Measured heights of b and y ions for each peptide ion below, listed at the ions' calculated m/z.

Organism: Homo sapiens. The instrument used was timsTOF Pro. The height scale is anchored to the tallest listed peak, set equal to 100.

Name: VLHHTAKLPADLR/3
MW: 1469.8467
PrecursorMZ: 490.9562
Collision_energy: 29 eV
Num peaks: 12
288.203 49 y2
294.666 72 b5^2
350.219 36 b3
442.272 81 y8^2
487.278 81 b4
492.795 66 y9^2
561.325 41 y10^2
588.325 44 b5
592.333 100 b11^2
648.875 24 b12^2
686.396 56 y12^2
883.536 87 y8

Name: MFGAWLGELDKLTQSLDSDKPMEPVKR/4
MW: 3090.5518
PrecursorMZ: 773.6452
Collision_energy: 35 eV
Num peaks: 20
279.116 73 b2
336.138 30 b3
407.175 31 b4
492.787 90 y8^2
593.254 54 b5
593.816 71 y10^2
651.330 60 y11^2
706.338 49 b6
751.388 28 y13^2
759.418 12 y6
763.360 100 b7
815.417 47 y14^2
839.419 34 b15^2
856.471 31 y7
865.941 53 y15^2
922.483 45 y16^2
986.530 84 y17^2
1044.044 52 y18^2
1100.586 13 y19^2
1186.625 28 y10

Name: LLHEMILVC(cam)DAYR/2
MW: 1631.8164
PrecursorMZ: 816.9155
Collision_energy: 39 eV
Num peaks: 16
338.182 49 y2
364.234 71 b3
409.219 33 y3
493.277 67 b4
524.246 41 y4
624.317 100 b5
684.277 75 y5
737.401 57 b6
783.345 16 y6
850.486 77 b7
896.429 71 y7
949.554 16 b8
1009.514 58 y8
1109.585 35 b9
1140.554 42 y9
1269.597 64 y10

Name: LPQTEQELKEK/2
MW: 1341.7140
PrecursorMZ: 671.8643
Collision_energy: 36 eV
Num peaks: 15
211.144 72 b2
276.155 63 y2
339.203 41 b3
404.250 30 y3
440.250 59 b4
517.334 63 y4
646.377 100 y5
774.436 76 y6
826.394 42 b7
903.478 71 y7
939.478 16 b8
1004.526 58 y8
1067.573 16 b9
1132.584 47 y9
1229.637 14 y10

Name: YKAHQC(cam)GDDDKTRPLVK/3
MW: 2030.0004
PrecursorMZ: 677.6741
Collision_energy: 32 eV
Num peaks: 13
292.166 12 b2
359.265 62 y3
363.203 85 b3
421.285 61 y7^2
478.798 100 y8^2
500.262 55 b4
536.311 76 y9^2
628.320 24 b5
702.351 76 y12^2
713.467 28 y6
841.562 11 y7
870.428 53 y15^2
1075.426 24 b9

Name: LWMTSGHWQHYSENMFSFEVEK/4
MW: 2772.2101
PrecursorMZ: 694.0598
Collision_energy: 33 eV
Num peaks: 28
276.155 68 y2
300.171 31 b2
369.687 47 y6^2
375.224 70 y3
443.221 53 y7^2
504.266 81 y4
508.742 32 y8^2
564.258 17 b9^2
619.291 7 b5
630.284 7 y10^2
632.788 44 b10^2
651.335 20 y5
673.800 45 y11^2
714.319 32 b11^2
738.367 100 y6
757.835 16 b12^2
813.371 8 b7
822.357 45 b13^2
879.378 82 b14^2
885.435 45 y7
944.898 45 b15^2
1016.476 53 y8
1018.433 29 b16^2
1121.487 32 y18^2
1127.509 27 b9
1130.519 23 y9
1172.010 36 y19^2
1237.531 37 y20^2

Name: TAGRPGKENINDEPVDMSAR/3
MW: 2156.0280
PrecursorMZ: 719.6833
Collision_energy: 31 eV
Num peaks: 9
333.188 28 y3
464.229 55 y4
512.780 61 b10^2
579.255 73 y5
627.315 100 b12^2
775.377 13 y7
847.411 59 b16^2
904.419 13 y8
1019.446 40 y9

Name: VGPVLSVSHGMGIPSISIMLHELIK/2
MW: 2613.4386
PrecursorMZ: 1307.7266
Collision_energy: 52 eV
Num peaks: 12
466.302 33 b5
502.324 89 y4
639.382 40 y5
739.435 71 b8
752.466 17 y6
876.494 100 b9
1064.556 48 b11
1083.623 49 y9
1121.577 81 b12
1234.661 89 b13
1283.739 17 y11
1380.792 36 y12

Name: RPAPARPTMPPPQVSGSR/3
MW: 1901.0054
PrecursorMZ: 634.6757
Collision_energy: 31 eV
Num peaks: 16
325.198 16 b3
424.248 15 b8^2
462.749 21 y9^2
489.769 31 b9^2
493.288 4 b5
538.295 9 b10^2
633.331 13 y6
635.348 100 b12^2
649.389 3 b6
699.377 8 b13^2
730.384 28 y7
748.911 11 b14^2
827.437 13 y8
864.454 14 b17^2
873.459 16 y17^2
924.490 12 y9